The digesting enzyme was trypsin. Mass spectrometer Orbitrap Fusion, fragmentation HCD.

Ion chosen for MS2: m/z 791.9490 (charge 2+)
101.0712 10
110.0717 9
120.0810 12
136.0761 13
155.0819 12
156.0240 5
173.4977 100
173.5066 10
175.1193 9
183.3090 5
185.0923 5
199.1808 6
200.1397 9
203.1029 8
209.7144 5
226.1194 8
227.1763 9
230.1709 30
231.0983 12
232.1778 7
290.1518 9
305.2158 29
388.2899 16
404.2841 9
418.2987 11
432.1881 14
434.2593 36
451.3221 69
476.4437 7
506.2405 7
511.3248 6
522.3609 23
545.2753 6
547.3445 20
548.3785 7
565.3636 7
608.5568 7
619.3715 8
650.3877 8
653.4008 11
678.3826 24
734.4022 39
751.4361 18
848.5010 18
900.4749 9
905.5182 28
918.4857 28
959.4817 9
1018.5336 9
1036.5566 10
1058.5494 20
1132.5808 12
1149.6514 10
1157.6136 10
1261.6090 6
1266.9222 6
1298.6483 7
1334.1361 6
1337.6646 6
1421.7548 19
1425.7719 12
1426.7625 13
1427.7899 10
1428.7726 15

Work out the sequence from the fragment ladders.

Precursor m/z 791.9490, charge 2+, neutral mass 1581.883 Da.

y ladder (C-terminus first), start = water + proton (19.018):
y1 451.3221: +432.3043 = K(+304.21)
y2 565.3636: +114.0415 = N
y3 751.4361: +186.0725 = W
y4 848.5010: +97.0649 = P
y5 905.5182: +57.0172 = G
y6 1036.5566: +131.0384 = M
y7 1149.6514: +113.0948 = L/I
Step from the final y ion to the whole peptide (MH+): 433.24 = E with the terminal +304.21

For the b series, read from the N-terminus and start from a proton (1.007):
b1 434.2593: +433.2520 = E with the terminal +304.21
b2 547.3445: +113.0852 = L/I
b3 678.3826: +131.0381 = M
b ion 1018.5336: +340.1510 = an unresolved gap
b ion 1132.5808: +114.0472 = N
Last b -> MH+ - H2O (whole peptide): 432.30 = K(+304.21)

Answer: the peptide is (tmtpro)-ELMGPWNK(tmtpro), with calculated mass 1581.883 Da. The mass differences alone cannot distinguish L from I.

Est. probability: 0.99
Ion assignments: 305.22 whole tag, 434.26 b1, 451.32 y1, 547.34 b2, 565.36 y2, 650.39 a3, 678.38 b3, 751.44 y3, 848.50 y4, 905.52 y5, 1018.53 b6, 1036.56 y6, 1132.58 b7, 1149.65 y7